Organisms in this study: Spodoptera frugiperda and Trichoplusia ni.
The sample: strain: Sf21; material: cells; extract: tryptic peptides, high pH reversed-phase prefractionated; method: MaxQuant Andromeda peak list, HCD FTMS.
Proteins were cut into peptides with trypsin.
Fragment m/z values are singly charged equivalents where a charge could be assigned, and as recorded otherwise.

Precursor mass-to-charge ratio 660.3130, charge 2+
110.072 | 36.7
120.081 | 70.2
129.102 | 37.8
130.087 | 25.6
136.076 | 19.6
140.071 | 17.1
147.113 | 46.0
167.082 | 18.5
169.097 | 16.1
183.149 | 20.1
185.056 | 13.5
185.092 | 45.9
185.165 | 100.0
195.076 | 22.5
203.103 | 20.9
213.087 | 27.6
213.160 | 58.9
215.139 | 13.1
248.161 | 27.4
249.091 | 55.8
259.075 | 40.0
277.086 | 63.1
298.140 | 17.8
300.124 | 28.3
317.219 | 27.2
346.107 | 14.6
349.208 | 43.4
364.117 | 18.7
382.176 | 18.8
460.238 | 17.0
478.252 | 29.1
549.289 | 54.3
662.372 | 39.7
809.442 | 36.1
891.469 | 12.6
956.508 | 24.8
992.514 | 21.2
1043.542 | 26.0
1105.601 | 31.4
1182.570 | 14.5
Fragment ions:
mz,ion
147.113,y1 +K
248.161,y2 +T
349.208,y3 +T
478.252,y4 +E
549.289,y5 +A
662.372,y6 +L
809.442,y7 +F
956.508,y8 +F
1043.542,y9 +S
277.086,b2 +M[+15.9949]E
364.117,b3 +S
129.102,y1-H2O
130.087,y1-NH3
460.238,y4-H2O
213.087,b2-CH4SO
259.075,b2-H2O
346.107,b3-H2O
249.091,a2
185.092,int TT-H2O
203.103,int TT
382.176,int SFF
120.081,imm(F)
What it could be:
#1 M[+15.9949]ESFFLAETTK, probability 99%
PTMs: oxidation on M1; Matched intensity: 62%; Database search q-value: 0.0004; Neutral mass: 1318.611 Da